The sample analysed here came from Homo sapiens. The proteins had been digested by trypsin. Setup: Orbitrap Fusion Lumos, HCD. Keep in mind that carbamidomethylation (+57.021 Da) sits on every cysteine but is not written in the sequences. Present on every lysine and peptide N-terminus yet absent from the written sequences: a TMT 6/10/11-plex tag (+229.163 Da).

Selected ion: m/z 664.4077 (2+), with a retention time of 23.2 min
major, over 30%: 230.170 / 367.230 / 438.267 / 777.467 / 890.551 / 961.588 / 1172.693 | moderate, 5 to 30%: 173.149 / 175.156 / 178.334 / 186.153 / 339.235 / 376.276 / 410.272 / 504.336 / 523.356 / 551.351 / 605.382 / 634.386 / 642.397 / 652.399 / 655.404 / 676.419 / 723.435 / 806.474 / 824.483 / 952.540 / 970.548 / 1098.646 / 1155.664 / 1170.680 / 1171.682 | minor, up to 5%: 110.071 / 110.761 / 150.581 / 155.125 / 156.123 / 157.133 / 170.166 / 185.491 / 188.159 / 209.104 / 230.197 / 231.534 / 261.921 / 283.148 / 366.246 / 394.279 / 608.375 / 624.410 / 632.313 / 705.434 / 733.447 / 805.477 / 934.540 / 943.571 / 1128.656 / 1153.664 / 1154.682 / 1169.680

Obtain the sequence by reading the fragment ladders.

The precursor ion at m/z 664.4077 carries charge 2+, so its neutral mass is 1326.801 Da.

The y series is read from the C-terminus and starts from water plus a proton (19.018):
y1 376.276: +357.258 = K(+229.16)
y2 504.336: +128.060 = Q
y3 605.382: +101.046 = T
y4 676.419: +71.037 = A
y5 777.467: +101.048 = T
y6 890.551: +113.084 = L/I
y7 961.588: +71.037 = A
Subtracting the last y ion from MH+: 366.22 = H with the terminal +229.16

Reading the b ions from the N-terminus, with a proton (1.007) as the start:
b1 367.230: +366.223 = H with the terminal +229.16
b2 438.267: +71.037 = A
b3 551.351: +113.084 = L/I
b4 652.399: +101.048 = T
b5 723.435: +71.036 = A
b6 824.483: +101.048 = T
b7 952.540: +128.057 = Q
How far from the last b ion to MH+ minus water? 357.26 = K(+229.16)

Spectrum assigned to HAITATQK (calc. 1326.803 Da). Caveat: nothing in these steps tells L from I.

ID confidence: 99%
Peak labels:
m/z 110.071: imm(H)
m/z 230.170: whole tag
m/z 339.235: a1
m/z 367.230: b1
m/z 376.276: y1
m/z 410.272: a2
m/z 438.267: b2
m/z 504.336: y2
m/z 523.356: a3
m/z 551.351: b3
m/z 605.382: y3
m/z 634.386: b4-H2O
m/z 652.399: b4
m/z 655.404: parent-H2O++
m/z 676.419: y4
m/z 723.435: b5
m/z 777.467: y5
m/z 806.474: b6-H2O
m/z 824.483: b6
m/z 890.551: y6
m/z 934.540: b7-H2O
m/z 943.571: y7-H2O
m/z 952.540: b7
m/z 961.588: y7